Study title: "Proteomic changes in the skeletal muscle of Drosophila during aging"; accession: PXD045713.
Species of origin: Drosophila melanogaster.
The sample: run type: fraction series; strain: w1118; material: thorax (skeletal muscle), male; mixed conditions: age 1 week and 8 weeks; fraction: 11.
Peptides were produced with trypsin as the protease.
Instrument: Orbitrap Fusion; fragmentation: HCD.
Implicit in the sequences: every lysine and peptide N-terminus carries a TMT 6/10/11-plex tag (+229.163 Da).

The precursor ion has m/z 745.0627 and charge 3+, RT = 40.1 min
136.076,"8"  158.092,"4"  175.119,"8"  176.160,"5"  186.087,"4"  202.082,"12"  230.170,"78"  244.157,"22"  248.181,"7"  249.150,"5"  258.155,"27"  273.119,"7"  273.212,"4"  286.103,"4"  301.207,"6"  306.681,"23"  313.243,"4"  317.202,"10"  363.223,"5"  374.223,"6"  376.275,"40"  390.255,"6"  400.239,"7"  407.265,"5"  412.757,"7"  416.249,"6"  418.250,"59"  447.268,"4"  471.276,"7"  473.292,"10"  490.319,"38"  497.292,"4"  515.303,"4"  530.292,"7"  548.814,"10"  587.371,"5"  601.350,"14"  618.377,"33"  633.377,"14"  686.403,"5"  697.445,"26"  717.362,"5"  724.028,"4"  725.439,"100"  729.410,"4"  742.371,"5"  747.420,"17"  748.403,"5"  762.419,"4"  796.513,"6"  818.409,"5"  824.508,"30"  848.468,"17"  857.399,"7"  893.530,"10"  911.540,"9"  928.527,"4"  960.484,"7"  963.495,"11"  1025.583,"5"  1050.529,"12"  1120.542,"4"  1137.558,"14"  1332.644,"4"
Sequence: STPPIVSNASSDTEQNK
Estimated confidence: 99%
Alternatives: none found
Formula: C88[13C]8H159N23[15N]2O35
Monoisotopic mass: 2232.1640 Da
Precursor mass error: +1.0 ppm
Intensity explained: 71%
Cleavages seen: 15 of 16
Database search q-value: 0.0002
Source protein: GH22341p (Dmel\CG13603, Q9VCF1)
Residues: 217-233
Taxon: Drosophila melanogaster
Measured neutral mass: 2232.166 Da
What each peak is:
  376.275 y1
  490.319 y2
  618.377 y3
  747.420 y4
  848.468 y5
  963.495 y6
  1050.529 y7
  1137.558 y8
  317.202 b1
  418.250 b2
  515.303 b3
  725.439 b5
  824.508 b6
  911.540 b7
  1025.583 b8
  473.292 y2-NH3
  601.350 y3-NH3
  729.410 y4-H2O
  1120.542 y8-NH3
  400.239 b2-H2O
  497.292 b3-H2O
  893.530 b7-H2O
  390.255 a2
  697.445 a5
  796.513 a6
  158.092 int NA-CO
  186.087 int NA
  202.082 int SN
  273.119 int SNA
  407.265 int PPIV
  230.170 intact tag